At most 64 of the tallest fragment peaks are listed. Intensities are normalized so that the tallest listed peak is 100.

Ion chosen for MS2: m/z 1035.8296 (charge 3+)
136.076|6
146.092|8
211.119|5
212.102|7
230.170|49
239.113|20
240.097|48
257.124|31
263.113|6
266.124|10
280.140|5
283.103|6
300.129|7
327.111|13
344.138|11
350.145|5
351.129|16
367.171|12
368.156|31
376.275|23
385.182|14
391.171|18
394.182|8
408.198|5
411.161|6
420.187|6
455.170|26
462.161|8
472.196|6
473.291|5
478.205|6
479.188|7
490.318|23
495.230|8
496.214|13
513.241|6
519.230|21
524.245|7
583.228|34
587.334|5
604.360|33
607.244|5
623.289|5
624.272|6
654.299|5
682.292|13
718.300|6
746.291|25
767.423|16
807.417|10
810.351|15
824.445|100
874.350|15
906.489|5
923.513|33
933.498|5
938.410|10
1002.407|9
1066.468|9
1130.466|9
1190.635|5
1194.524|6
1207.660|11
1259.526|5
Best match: (+42.01)-M(+15.99)HQQYQQQQQQQQQGNLVGYNNK(+229.16) (confident)
PTMs: acetylation on the N-terminus, oxidation on M1 and a TMT 6/10/11-plex tag on K23 | Elemental formula: C127[13C]4H202N41[15N]O44S | Monoisotopic mass: 3104.4685 Da | Precursor mass error: -0.5 ppm | Share of listed intensity explained: 70% | Cleavages seen: 14 of 22 | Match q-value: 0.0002 | Residues the ladder does not order: M1-H2, G15-L17
Fragment annotation:
136.076 Imm-Y
230.170 cleaved tag
257.124 internal-QQ
263.113 b2-CH4SO
266.124 internal-HQ
300.129 internal-QGN
327.111 b2
376.275 y1
385.182 internal-QQQ
391.171 b3-CH4SO
394.182 internal-HQQ
420.187 internal-QQY
455.170 b3
473.291 y2-NH3
490.318 y2
513.241 internal-QQQQ
519.230 b4-CH4SO
583.228 b4
587.334 y3-NH3
604.360 y3
682.292 b5-CH4SO
718.300 a5
746.291 b5
767.423 y4
807.417 y5-NH3
810.351 b6-CH4SO
824.445 y5
874.350 b6
906.489 y6-NH3
923.513 y6
938.410 b7-CH4SO
1002.407 b7
1066.468 b8-CH4SO
1130.466 b8
1190.635 y9-NH3
1194.524 b9-CH4SO
1207.660 y9

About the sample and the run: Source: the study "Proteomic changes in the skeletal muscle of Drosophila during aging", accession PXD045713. The origin of the sample is Drosophila melanogaster. Conditions of this sample: run type: fraction series; strain: w1118; material: thorax (skeletal muscle), male; mixed conditions: age 1 week and 8 weeks; fraction: 10. The digesting enzyme was trypsin. Which instrument and fragmentation? Orbitrap Fusion and HCD.